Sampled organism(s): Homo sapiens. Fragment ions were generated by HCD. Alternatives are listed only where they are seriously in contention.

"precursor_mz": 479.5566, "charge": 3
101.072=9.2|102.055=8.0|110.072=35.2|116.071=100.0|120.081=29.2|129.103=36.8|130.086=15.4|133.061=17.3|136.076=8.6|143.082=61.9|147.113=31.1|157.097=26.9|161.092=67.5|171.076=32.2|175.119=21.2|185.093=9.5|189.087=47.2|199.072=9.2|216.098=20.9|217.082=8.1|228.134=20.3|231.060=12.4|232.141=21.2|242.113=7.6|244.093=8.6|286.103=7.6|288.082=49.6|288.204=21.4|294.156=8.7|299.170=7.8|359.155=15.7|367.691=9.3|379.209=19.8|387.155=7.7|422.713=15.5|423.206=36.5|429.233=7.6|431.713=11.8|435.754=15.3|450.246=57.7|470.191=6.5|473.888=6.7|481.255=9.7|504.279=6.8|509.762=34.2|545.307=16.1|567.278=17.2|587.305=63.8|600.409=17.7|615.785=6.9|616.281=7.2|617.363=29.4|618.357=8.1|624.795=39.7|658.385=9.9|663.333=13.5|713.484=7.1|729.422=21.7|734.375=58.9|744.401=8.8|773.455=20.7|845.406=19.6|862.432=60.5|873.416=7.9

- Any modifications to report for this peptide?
  No reportable modification.

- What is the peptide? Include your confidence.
  STDDGVQFHAFGR
Estimated confidence: 99%

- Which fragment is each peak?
  Q immonium (101.07), H immonium (110.07), F immonium (120.08), int. GV-CO (129.10), int. GV (157.10), a2 (161.09), b2-H2O (171.08), y1 (175.12), b2 (189.09), int. TD-H2O (199.07), int. TD (217.08), int. VQ (228.13), int. DD (231.06), y2 (232.14), b3-H2O (286.10), int. DDG (288.08), y5^2 (294.16), y6^2 (367.69), y3 (379.21), y7-NH3^2 (423.21), y4 (450.25), y8^2 (481.26), y9^2 (509.76), y10^2 (567.28), y5 (587.31), y11-H2O^2 (615.79), y11-NH3^2 (616.28), y11^2 (624.80), y6 (734.38), y7-NH3 (845.41), y7 (862.43)

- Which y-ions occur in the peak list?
  y1, y2, y3, y4, y5, y6, y7, y8, y9, y10 and y11.

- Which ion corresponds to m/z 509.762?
  m/z 509.762 represents y9^2, namely the last 9 residues (GVQFHAFGR), charge 2+.